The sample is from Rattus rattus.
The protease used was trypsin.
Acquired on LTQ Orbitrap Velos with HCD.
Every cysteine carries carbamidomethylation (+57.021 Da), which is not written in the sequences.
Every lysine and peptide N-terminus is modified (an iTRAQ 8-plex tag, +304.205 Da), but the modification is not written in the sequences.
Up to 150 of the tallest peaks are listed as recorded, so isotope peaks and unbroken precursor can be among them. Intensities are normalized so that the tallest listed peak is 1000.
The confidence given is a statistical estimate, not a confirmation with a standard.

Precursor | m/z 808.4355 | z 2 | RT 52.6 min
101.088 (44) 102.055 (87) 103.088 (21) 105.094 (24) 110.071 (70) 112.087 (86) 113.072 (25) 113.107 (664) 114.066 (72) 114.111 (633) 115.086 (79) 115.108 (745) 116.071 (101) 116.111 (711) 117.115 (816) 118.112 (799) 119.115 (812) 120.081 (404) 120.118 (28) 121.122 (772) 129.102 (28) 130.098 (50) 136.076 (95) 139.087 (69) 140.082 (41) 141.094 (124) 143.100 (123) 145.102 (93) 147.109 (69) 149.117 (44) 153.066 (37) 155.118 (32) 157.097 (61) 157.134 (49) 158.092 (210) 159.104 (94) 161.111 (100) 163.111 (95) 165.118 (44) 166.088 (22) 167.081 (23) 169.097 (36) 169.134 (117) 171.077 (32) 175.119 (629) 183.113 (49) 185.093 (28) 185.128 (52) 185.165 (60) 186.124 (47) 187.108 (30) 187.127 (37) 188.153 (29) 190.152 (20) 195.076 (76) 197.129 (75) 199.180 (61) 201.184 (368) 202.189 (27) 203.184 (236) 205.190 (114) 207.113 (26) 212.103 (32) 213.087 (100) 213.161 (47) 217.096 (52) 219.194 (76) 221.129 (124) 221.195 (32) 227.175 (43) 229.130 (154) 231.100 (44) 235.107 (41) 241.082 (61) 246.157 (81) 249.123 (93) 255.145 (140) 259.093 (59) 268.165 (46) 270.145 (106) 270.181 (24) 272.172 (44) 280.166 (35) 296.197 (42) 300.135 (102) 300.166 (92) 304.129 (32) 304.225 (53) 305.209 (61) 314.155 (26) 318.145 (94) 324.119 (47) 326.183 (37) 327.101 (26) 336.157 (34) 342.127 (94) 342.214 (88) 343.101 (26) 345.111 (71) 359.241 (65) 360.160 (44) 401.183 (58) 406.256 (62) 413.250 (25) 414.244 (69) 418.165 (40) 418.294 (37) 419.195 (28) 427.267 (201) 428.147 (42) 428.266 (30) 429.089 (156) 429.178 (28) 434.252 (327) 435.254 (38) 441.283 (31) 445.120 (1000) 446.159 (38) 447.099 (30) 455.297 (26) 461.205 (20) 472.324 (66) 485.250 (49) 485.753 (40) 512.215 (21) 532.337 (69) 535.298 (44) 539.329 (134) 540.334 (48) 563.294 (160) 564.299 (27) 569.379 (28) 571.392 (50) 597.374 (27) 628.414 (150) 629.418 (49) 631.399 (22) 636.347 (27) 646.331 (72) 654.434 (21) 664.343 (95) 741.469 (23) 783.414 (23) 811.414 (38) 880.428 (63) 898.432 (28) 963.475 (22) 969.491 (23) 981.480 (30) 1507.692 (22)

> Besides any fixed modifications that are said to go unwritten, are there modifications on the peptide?
Yes. The peptide carries the following: oxidation on M6.

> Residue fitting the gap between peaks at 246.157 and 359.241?
Gap: 113.084 | Match: leucine or isoleucine (L/I) | Residue mass: 113.084

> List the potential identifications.
1. EETFSM[Oxidation]VILAR	0.99

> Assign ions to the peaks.
m/z 102.055: imm(E)
m/z 112.087: imm(R-NH3)
m/z 113.107: tag reporter
m/z 114.111: tag reporter
m/z 115.108: tag reporter
m/z 116.111: tag reporter
m/z 117.115: tag reporter
m/z 118.112: tag reporter
m/z 119.115: tag reporter
m/z 120.118: tag reporter
m/z 121.122: tag reporter
m/z 158.092: y1-NH3+
m/z 175.119: y1+
m/z 229.130: y2-NH3+
m/z 246.157: y2+
m/z 305.209: intact tag
m/z 318.145: int. TFS-H2O
m/z 336.157: int. TFS
m/z 342.214: y3-NH3+
m/z 359.241: y3+
m/z 406.256: a1+
m/z 434.252: b1+
m/z 435.254: b1+ iso1
m/z 455.297: y4-NH3+
m/z 472.324: y4+
m/z 535.298: a2+
m/z 563.294: b2+
m/z 564.299: b2+ iso1
m/z 571.392: y5+
m/z 636.347: a3+
m/z 646.331: b3-H2O+
m/z 654.434: y6-CH4SO+
m/z 664.343: b3+
m/z 741.469: y7-CH4SO+
m/z 783.414: a4+
m/z 811.414: b4+
m/z 880.428: b5-H2O+
m/z 981.480: b6-CH4SO+

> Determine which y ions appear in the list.
y1, y2, y3, y4 and y5.

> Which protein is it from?
Ribosome assembly protein METTL17, mitochondrial (Mettl17, D3Z930, Rattus norvegicus), residues 370 to 380.

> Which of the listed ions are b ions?
b1, b2, b3 and b4.

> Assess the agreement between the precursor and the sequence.
The computed m/z is 808.4370; the error is therefore -1.8 ppm.